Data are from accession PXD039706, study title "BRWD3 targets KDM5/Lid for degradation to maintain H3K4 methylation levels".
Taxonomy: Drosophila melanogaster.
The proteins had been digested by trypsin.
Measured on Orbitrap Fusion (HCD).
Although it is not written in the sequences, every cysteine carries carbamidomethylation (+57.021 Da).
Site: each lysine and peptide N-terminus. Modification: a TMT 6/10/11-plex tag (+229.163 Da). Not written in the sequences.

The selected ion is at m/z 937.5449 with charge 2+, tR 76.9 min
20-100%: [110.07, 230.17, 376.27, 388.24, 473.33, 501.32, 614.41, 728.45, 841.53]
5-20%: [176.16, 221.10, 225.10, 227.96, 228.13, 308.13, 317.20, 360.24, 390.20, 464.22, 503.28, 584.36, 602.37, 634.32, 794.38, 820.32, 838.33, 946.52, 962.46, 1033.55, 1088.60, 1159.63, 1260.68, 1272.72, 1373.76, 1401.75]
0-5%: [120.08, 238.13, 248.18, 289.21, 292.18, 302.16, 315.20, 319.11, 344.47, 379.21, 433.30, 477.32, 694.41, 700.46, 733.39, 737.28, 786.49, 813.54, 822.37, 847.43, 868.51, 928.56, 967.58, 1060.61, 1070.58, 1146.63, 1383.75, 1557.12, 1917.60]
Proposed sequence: SAIINISCALEPK
Match confidence: confident, 99%
Modifications: only the fixed ones | Formula: C77[13C]8H146N18[15N]2O24S | Calculated monoisotopic mass: 1873.0749 Da | Precursor error: +0.2 ppm | Explained intensity: 70% | Bonds covered: 12 of 12 | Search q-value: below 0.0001 | From protein: Glucosidase 2 subunit beta (GCS2beta, Q9VJD1) | Protein positions: 498-510 | Stretches of unproven order: none
Annotated peaks: 473.33: y2, 230.17: whole tag, 501.32: b3, 728.45: b5, 388.24: b2, 614.41: b4, 841.53: b6, 376.27: y1, 317.20: b1, 1401.75: b11, 1159.63: b9, 1033.55: y7, 602.37: y3, 584.36: y3-18, 360.24: a2, 1260.68: y9, 1272.72: b10, 946.52: y6, 1088.60: b8, 1373.76: y10, 228.13: int IN, 786.49: y5, 1146.63: y8, 289.21: a1, 1070.58: b8-18, 1060.61: a8, 813.54: a6, 928.56: b7, 700.46: a5, 319.11: int SCA, 1383.75: b11-18